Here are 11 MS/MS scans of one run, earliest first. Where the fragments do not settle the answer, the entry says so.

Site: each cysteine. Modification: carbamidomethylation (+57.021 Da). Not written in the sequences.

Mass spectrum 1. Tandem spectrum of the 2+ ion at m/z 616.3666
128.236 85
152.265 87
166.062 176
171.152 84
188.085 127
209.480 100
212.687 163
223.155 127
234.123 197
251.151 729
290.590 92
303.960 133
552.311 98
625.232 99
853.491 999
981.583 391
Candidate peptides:
1. LHKPPRVQEK (possible, 60%)
2. another sequence or form (possible, 40%)
What each peak is:
ion	m/z
y7	853.49
y8 +K	981.58
b2 +LH	251.15
a2	223.16

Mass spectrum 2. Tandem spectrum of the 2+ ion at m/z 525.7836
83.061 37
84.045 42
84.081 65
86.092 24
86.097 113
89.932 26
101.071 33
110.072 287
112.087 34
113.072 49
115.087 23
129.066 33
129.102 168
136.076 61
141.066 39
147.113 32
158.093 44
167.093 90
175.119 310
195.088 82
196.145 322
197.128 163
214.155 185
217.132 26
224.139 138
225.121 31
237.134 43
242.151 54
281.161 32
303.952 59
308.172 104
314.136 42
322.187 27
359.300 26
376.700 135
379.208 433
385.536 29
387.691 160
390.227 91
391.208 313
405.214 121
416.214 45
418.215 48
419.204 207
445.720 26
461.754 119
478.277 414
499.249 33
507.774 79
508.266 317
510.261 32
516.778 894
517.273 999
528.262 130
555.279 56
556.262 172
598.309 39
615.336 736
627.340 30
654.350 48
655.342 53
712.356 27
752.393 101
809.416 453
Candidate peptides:
1. QLGHHVGFR (confident, 99%)
What each peak is:
ion	m/z
y1 +R	175.12
y2 +F	322.19
y3 +G	379.21
y4 +V	478.28
y5 +H	615.34
y5++	308.17
y6 +H	752.39
y6++	376.70
y7 +G	809.42
y7++	405.21
y8++ +L	461.75
b2 +QL	242.15
y1-NH3	158.09
y5-NH3	598.31
b2-H2O	224.14
b2-NH3	225.12
b3-H2O	281.16
b4-H2O	418.22
b4-NH3	419.20
b5-H2O	555.28
b5-NH3	556.26
b6-H2O	654.35
b7-NH3	712.36
a1	101.07
a2	214.16
prec-H2O++	516.78
prec-NH3++	517.27
int(GH-CO)	167.09
int(GH)	195.09
int(HV)	237.13
immonium Q-NH3	84.05
immonium L/I	86.10
immonium H	110.07
immonium R-NH3	112.09

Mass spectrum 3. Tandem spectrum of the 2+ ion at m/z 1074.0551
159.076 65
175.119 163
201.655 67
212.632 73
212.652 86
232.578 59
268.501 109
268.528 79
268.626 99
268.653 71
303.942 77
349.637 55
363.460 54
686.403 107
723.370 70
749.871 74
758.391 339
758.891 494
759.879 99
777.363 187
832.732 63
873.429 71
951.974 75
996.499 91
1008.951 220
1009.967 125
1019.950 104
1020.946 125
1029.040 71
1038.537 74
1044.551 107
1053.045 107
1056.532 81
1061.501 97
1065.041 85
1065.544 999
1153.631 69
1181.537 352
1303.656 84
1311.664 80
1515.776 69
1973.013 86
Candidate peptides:
1. RINMAHLCIAGSHAVNGVAR (probable, 90%)
What each peak is:
ion	m/z
y1 +R	175.12
y7	686.40
y11	1038.54
y13 +CI	1311.66
b6	723.37
b8 +LC	996.50
b16++	873.43
b19 +GVA	1973.01
prec-H2O++	1065.04
prec-NH3++	1065.54

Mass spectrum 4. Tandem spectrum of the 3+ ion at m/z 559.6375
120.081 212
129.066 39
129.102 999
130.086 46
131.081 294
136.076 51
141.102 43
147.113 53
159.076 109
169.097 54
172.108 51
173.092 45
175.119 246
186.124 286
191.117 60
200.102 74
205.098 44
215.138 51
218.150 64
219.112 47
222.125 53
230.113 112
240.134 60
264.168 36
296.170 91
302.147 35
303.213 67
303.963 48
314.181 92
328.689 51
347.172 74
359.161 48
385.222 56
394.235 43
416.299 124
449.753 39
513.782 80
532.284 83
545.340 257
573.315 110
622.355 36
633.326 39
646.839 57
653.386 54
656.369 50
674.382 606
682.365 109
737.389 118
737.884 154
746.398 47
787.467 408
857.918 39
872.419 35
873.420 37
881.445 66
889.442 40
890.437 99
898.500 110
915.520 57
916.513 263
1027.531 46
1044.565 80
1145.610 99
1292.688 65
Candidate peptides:
1. YPASLTQELQDRKK (probable, 90%)
What each peak is:
ion	m/z
y1 +K	147.11
y5	674.38
y6 +L	787.47
y6++	394.24
y7 +E	916.51
y8 +Q	1044.57
y9 +T	1145.61
y9++	573.32
b5	532.28
b6 +T	633.33
b8 +QE	890.44
y1-H2O	129.10
y1-NH3	130.09
y5-H2O	656.37
y5-H2O++	328.69
y7-H2O	898.50
y7-H2O++	449.75
y8-NH3	1027.53
y8-H2O++	513.78
b8-H2O	872.42
immonium Y	136.08
b8-H2O isotope	873.42

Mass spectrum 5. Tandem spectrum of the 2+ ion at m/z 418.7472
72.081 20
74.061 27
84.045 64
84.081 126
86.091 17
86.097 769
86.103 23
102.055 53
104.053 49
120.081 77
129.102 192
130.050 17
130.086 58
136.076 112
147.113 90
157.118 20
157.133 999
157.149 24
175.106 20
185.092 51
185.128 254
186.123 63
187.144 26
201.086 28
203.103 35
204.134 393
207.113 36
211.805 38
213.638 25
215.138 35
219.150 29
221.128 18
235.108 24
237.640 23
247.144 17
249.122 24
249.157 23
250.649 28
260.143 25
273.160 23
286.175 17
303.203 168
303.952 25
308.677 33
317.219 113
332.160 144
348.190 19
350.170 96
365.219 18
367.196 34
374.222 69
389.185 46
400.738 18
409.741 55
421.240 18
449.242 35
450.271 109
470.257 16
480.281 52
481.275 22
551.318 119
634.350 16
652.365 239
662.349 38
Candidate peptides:
1. ALTTFVGK (confident, 99%)
What each peak is:
ion	m/z
y1 +K	147.11
y2 +G	204.13
y3 +V	303.20
y4 +F	450.27
y5 +T	551.32
y6 +T	652.37
b2 +AL	185.13
b3 +T	286.18
y1-H2O	129.10
y1-NH3	130.09
y2-H2O	186.12
y6-H2O	634.35
y7-H2O++	374.22
a2	157.13
prec-H2O++	409.74
int(TT-CO)	175.11
int(TT-H2O)	185.09
int(LT-CO)	187.14
int(TT)	203.10
int(LT)	215.14
int(FV-CO)	219.15
int(TF-CO)	221.13
int(FV)	247.14
int(TF)	249.12
int(TTF-H2O)	332.16
int(TFV)	348.19
int(TTF)	350.17
int(TTFV)	449.24
immonium V	72.08
immonium T	74.06
immonium K-NH3	84.08
immonium L/I	86.10
immonium F	120.08

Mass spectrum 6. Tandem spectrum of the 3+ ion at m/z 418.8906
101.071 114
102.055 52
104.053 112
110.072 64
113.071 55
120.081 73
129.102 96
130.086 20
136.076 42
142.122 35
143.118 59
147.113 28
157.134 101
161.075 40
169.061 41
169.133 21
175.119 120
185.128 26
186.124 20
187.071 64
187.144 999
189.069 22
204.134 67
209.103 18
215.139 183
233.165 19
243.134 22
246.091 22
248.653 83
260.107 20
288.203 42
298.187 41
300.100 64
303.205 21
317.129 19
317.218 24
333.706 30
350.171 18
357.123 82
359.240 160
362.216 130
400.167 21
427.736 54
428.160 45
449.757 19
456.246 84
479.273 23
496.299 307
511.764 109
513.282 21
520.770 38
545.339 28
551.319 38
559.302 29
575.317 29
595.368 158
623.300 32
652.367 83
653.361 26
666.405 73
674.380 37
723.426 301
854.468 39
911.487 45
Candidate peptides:
1. TLEGMGAVHALR (confident, 99%)
What each peak is:
ion	m/z
y1 +R	175.12
y2 +L	288.20
y3 +A	359.24
y4 +H	496.30
y4++	248.65
y5 +V	595.37
y5++	298.19
y6 +A	666.41
y6++	333.71
y7 +G	723.43
y7++	362.22
y8 +M	854.47
y8++	427.74
y9 +G	911.49
y9++	456.25
y10++ +E	520.77
b2 +TL	215.14
y4-NH3	479.27
y10-H2O++	511.76
a2	187.14
int(AL-CO)	157.13
int(GM-CO)	161.08
int(EG-H2O)	169.06
int(AL)	185.13
int(EG)	187.07
int(GM)	189.07
int(HA)	209.10
int(LE)	243.13
int(GMG)	246.09
int(MGA)	260.11
int(GMGA)	317.13
immonium E	102.06
immonium M	104.05
immonium H	110.07

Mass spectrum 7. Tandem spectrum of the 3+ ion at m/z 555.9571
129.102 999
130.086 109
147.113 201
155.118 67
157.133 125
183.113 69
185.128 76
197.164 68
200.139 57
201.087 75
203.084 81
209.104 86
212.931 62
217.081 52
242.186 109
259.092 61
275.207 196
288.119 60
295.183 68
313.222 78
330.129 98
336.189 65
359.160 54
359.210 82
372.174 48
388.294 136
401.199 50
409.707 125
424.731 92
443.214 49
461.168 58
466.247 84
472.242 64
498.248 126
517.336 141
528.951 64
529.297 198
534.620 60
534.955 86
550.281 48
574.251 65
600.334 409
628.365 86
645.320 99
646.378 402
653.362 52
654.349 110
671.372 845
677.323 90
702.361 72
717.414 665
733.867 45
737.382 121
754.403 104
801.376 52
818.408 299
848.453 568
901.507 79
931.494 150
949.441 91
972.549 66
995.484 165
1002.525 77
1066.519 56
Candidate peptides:
1. KAITDAAM[Oxidation]MAEELKK (confident, 99%)
What each peak is:
ion	m/z
y1 +K	147.11
y2 +K	275.21
y3 +L	388.29
y4 +E	517.34
y5 +E	646.38
y6 +A	717.41
y6++	359.21
y7 +M	848.45
y7++	424.73
y8 +M[Oxidation]	995.48
y8++	498.25
y9 +A	1066.52
y12++ +TDA	677.32
y13++ +I	733.87
b2 +KA	200.14
b3 +I	313.22
b5 +TD	529.30
b6 +A	600.33
b7 +A	671.37
b7++	336.19
b8 +M[Oxidation]	818.41
b8++	409.71
b9 +M	949.44
y1-H2O	129.10
y1-NH3	130.09
y5-H2O	628.37
y8-CH4SO	931.49
y8-CH4SO++	466.25
y9-CH4SO	1002.53
y12-CH4SO++	645.32
b2-NH3	183.11
b7-H2O	653.36
b7-NH3	654.35
b8-NH3	801.38
b8-NH3++	401.20
prec-CH4SO+++	534.62
prec-NH3+++	550.28
int(AI-CO)	157.13
int(AI)	185.13
int(AE)	201.09
int(MA)	203.08
int(TD)	217.08
int(LK)	242.19
int(EE)	259.09
int(TDA)	288.12
int(AEE)	330.13
int(EEL)	372.17
int(AEEL)	443.21
int(MAEE)	461.17
prec-CH4SO+++ isotope	534.96

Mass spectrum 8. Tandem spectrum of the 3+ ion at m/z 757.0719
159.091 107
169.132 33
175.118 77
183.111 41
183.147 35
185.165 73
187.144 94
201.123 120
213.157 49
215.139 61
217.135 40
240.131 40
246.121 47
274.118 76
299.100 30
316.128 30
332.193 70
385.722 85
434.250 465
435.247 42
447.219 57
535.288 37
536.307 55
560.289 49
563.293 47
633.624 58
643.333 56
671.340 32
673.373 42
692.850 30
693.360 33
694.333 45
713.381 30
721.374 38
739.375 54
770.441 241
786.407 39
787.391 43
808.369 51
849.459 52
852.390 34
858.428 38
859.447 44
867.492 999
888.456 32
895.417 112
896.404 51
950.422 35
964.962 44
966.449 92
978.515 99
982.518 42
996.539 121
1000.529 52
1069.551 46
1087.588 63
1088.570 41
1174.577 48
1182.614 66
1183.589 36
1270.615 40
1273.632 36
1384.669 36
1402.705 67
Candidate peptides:
1. EVKKDSVTLSWEPPLIDGGAK (probable, 90%)
What each peak is:
ion	m/z
y4	332.19
y5 +D	447.22
y8 +PLI	770.44
y8++	385.72
y9 +P	867.49
y9++	434.25
y10 +E	996.54
y11 +W	1182.61
b10	1087.59
b12 +WE	1402.71
y10-H2O	978.52
b12-H2O++	692.85
a2	201.12
int(TL-CO)	187.14
int(TL)	215.14
int(SW)	274.12
int(WE)	316.13
int(PPLID)	536.31
immonium W	159.09

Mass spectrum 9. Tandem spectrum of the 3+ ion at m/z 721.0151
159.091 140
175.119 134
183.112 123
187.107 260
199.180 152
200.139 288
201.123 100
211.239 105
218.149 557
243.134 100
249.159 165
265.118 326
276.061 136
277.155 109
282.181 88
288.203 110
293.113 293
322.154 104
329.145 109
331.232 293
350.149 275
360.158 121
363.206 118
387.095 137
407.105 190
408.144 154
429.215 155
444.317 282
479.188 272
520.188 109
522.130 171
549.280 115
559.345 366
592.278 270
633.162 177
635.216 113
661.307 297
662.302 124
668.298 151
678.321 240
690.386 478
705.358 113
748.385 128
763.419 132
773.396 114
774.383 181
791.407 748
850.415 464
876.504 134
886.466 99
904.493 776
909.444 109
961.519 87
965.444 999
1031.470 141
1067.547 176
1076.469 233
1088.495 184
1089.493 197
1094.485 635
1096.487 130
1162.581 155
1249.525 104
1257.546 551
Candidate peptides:
1. AKYWELIYEDCMDLIAK (confident, 99%)
What each peak is:
ion	m/z
y2 +AK	218.15
y3 +I	331.23
y4 +L	444.32
y5 +D	559.35
y6 +M	690.39
y7 +C	850.42
y8 +D	965.44
y9 +E	1094.49
y10 +Y	1257.55
b2 +AK	200.14
b3 +Y	363.21
b4 +W	549.28
b5 +E	678.32
b6 +L	791.41
b7 +I	904.49
b8 +Y	1067.55
y2-NH3	201.12
y9-H2O	1076.47
b2-NH3	183.11
b6-H2O	773.40
b6-NH3	774.38
int(EL)	243.13
int(IY-CO)	249.16
int(YE-CO)	265.12
int(IY)	277.16
int(YE)	293.11
int(YW-CO)	322.15
int(YW)	350.15
int(MDL)	360.16
int(DCM)	407.11
int(WEL)	429.22
int(CMDL)	520.19
int(DCMD)	522.13
int(YWEL)	592.28
immonium W	159.09
Another precursor seems to contribute: DVGGIVLANACGPCIGQWDR/3 at m/z 720.01, with y1 175.12, b4 329.15, y5 661.31, y8 1031.47, y9 1088.50

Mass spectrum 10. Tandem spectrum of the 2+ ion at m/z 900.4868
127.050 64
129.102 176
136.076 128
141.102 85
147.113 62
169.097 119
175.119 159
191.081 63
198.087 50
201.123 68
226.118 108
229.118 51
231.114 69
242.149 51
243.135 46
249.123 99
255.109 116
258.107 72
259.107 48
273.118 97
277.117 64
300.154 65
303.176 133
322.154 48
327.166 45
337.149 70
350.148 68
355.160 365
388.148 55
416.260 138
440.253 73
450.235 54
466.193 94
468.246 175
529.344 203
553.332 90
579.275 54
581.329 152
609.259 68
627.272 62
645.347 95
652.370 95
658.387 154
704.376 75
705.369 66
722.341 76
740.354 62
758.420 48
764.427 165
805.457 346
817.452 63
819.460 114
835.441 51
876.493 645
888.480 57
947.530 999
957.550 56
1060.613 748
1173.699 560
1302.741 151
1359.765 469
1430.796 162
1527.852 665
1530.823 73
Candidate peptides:
1. GSQPAGELLAAFELIQR (confident, 99%)
What each peak is:
ion	m/z
y1 +R	175.12
y2 +Q	303.18
y3 +I	416.26
y4 +L	529.34
y5 +E	658.39
y6 +F	805.46
y7 +A	876.49
y8 +A	947.53
y9 +L	1060.61
y10 +L	1173.70
y11 +E	1302.74
y12 +G	1359.77
y13 +A	1430.80
y14 +P	1527.85
y14++	764.43
b3 +GSQ	273.12
b7	627.27
b8 +L	740.35
y15-H2O++	819.46
b2-H2O	127.05
b3-H2O	255.11
b7-H2O	609.26
b8-H2O	722.34
int(PA-CO)	141.10
int(PA)	169.10
int(QP)	226.12
int(IQ)	242.15
int(EL)	243.14
int(FE-CO)	249.12
int(AGE)	258.11
int(FE-H2O)	259.11
int(FE)	277.12
int(GEL)	300.15
int(PAGE)	355.16
int(PAGEL)	468.25
int(PAGELL)	581.33

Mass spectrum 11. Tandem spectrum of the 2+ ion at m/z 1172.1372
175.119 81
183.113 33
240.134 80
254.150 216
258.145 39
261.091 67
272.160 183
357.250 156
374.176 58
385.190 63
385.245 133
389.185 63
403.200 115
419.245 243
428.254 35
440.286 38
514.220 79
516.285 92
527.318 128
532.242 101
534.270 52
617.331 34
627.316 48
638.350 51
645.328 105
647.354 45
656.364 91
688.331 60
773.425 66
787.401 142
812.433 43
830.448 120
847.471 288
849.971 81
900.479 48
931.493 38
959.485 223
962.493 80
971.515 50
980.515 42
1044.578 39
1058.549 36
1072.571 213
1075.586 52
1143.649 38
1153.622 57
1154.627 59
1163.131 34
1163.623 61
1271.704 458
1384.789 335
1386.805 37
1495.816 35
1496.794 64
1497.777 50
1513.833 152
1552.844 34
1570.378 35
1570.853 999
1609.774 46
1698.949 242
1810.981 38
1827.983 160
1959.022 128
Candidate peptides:
1. LSAIMEKGELVPLDTVLDMLR (confident, 99%)
What each peak is:
ion	m/z
y1 +R	175.12
y3 +ML	419.25
y4 +D	534.27
y5 +L	647.35
y7 +TV	847.47
y8 +D	962.49
y9 +L	1075.59
y11 +VP	1271.70
y12 +L	1384.79
y13 +E	1513.83
y14 +G	1570.85
y15 +K	1698.95
y15++	849.97
y16 +E	1827.98
y17 +M	1959.02
b3 +LSA	272.16
b4 +I	385.25
b5 +M	516.29
b6 +E	645.33
b7 +K	773.43
b8 +G	830.45
b9 +E	959.49
b10 +L	1072.57
b14	1496.79
y9-NH3	1058.55
y13-H2O	1495.82
y14-H2O	1552.84
y16-NH3	1810.98
y17-NH3++	971.52
b2-H2O	183.11
b3-H2O	254.15
b6-H2O	627.32
b8-H2O	812.43
b11-H2O	1153.62
a4	357.25
a6	617.33
a9	931.49
a10	1044.58
prec-H2O++	1163.13
prec-NH3++	1163.62
int(EK-H2O)	240.13
int(EK)	258.15
int(ME)	261.09
int(IME)	374.18
int(MEK)	389.19
int(SAIM)	403.20
int(KGEL)	428.25
b11-H2O isotope	1154.63

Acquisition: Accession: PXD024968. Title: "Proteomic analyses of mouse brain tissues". The sample was taken from Mus musculus. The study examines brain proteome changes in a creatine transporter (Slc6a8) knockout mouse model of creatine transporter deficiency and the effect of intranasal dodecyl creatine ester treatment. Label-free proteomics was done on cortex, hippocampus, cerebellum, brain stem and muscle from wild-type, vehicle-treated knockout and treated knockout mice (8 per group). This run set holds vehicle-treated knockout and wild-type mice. Enzyme: trypsin. Acquisition: HCD on Q Exactive HF.